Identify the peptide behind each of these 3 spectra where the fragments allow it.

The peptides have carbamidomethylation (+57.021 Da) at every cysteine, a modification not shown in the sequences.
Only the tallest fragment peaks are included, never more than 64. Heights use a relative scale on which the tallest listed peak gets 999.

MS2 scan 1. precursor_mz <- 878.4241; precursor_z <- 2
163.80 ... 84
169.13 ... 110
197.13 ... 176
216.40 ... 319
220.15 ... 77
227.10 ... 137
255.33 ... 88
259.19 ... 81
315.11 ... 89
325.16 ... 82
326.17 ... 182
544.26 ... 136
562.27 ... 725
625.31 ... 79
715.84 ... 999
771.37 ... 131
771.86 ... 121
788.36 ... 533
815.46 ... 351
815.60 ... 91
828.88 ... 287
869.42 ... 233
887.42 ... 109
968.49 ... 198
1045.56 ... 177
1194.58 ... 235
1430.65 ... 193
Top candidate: VPEPGCTKVPEPGCTK (confidence 0.90)
Peak labels:
* 562.27 = y5
* 788.36 = y7
* 887.42 = y8
* 1430.65 = y13
* 715.84 = y13++
* 828.88 = y15++
* 197.13 = b2
* 326.17 = b3
* 869.42 = b8
* 968.49 = b9
* 1194.58 = b11
* 544.26 = y5-H2O
* 771.37 = y14-H2O++
* 771.86 = y14-NH3++
* 169.13 = a2
* 227.10 = internal PE
* 315.11 = internal PGC

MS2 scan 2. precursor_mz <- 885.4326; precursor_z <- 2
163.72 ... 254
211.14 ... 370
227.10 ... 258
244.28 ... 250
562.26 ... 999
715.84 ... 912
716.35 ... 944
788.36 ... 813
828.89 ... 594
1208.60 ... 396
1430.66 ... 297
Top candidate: IPEPGCTKVPEPGCTK (confidence 0.90)
Peak labels:
* 562.26 = y5
* 788.36 = y7
* 715.84 = y13++
* 828.89 = y15++
* 211.14 = b2
* 1208.60 = b11
* 227.10 = internal PE
* 716.35 = y13++ isotope

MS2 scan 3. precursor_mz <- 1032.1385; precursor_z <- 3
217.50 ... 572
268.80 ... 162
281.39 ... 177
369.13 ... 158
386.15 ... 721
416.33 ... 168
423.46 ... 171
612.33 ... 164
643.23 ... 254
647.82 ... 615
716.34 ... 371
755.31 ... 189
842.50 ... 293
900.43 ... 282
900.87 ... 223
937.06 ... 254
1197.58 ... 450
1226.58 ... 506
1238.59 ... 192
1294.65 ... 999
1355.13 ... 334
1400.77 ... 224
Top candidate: CPQPCPPQQCQQKYPPVTPSPPCQSK (confidence 0.60); or anything else (confidence 0.40)
Peak labels:
* 716.34 = y6
* 900.43 = y8
* 1197.58 = y11
* 1294.65 = y12
* 647.82 = y12++
* 1226.58 = y21++
* 1355.13 = y23++
* 386.15 = b3
* 643.23 = b5
* 900.87 = b14++

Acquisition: Digested with trypsin. Spectra from Q Exactive HF.